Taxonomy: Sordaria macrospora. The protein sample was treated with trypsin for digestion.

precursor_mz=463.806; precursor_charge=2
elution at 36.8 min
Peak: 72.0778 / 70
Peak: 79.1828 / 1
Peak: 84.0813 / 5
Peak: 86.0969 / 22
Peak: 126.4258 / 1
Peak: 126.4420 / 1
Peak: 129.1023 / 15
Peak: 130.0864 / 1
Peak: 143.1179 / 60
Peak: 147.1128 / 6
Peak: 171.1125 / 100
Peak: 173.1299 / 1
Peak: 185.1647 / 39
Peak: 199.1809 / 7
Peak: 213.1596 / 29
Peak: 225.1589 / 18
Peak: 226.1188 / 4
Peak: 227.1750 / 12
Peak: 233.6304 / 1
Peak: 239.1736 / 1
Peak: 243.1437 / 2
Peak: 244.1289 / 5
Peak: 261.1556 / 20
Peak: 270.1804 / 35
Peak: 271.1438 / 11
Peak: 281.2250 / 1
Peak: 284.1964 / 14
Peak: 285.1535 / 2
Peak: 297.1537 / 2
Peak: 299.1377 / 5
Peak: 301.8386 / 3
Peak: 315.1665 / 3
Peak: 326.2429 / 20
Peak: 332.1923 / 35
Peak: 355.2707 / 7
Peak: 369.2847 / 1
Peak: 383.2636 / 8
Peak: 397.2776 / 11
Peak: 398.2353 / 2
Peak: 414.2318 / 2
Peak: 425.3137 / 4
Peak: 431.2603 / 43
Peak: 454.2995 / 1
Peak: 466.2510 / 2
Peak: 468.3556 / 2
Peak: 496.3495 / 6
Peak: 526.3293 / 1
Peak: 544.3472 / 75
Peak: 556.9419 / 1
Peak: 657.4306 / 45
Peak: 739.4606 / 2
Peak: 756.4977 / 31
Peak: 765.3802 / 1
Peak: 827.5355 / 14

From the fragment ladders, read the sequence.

The precursor at m/z 463.806 with charge 2+ has a neutral mass of 925.597 Da.

The y ladder begins at 19.018 (water plus a proton) and is read from the C-terminus:
y1 147.1128: +128.0950 = K
y2 261.1556: +114.0428 = N
y3 332.1923: +71.0367 = A
y4 431.2603: +99.0680 = V
y5 544.3472: +113.0869 = L/I
y6 657.4306: +113.0834 = L/I
y7 756.4977: +99.0671 = V
y8 827.5355: +71.0378 = A
Gap between the last y ion and the whole peptide (MH+): 99.07 = V

b series, N-terminal residue first, counted from a proton (1.007):
b2 171.1125: +170.1052 = a gap that could be A + V, or G + L/I
b3 270.1804: +99.0679 = V
b4 383.2636: +113.0832 = L/I
b5 496.3495: +113.0859 = L/I

The peptide VAVIIVANK is the match, with a theoretical mass of 925.596 Da. The mass differences alone cannot distinguish L from I.

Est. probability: 99%
Explained peaks: 171.1125: b2; 544.3472: y5; 143.1179: a2; 657.4306: y6; 431.2603: y4; 185.1647: internal VI-CO; 332.1923: y3; 270.1804: b3; 756.4977: y7; 213.1596: internal VI; 86.0969: imm(L/I); 326.2429: internal VII; 261.1556: y2; 129.1023: y1-H2O; 284.1964: internal AVI; 827.5355: y8; 227.1750: internal II; 397.2776: internal AVII; 383.2636: b4; 199.1809: internal II-CO; 355.2707: a4; 147.1128: y1; 496.3495: b5; 244.1289: y2-NH3; 84.0813: imm(K-NH3); 425.3137: internal VIIV; 315.1665: y3-NH3; 285.1535: internal VAN; 243.1437: y2-H2O; 414.2318: y4-NH3; 468.3556: a5; 130.0864: y1-NH3